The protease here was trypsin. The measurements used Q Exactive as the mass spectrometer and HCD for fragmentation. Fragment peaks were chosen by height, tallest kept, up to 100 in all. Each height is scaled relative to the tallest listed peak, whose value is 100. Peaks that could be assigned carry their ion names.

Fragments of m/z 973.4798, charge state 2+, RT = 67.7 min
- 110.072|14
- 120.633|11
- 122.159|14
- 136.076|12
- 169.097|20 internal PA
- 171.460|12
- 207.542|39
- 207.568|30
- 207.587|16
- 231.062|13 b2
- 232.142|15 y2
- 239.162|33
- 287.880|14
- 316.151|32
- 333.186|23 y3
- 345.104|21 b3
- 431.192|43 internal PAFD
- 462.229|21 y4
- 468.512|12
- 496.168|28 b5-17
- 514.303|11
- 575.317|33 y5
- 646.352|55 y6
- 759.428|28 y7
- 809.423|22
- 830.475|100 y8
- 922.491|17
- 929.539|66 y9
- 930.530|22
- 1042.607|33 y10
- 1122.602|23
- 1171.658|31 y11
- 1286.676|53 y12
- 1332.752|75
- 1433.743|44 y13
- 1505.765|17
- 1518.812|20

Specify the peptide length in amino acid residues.
18 amino acid residues.

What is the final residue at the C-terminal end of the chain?
Arginine, symbol R.

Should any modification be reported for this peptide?
Nope.

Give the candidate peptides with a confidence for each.
  DDNPAFDELVALALETGR: 99%

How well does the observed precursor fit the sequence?
The m/z calculates to 973.4787, so the error is +1.1 ppm.

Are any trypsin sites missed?
No.

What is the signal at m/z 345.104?
m/z 345.104 corresponds to b3, i.e. the first 3 residues (DDN), charge 1+.

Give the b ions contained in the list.
b2 and b3.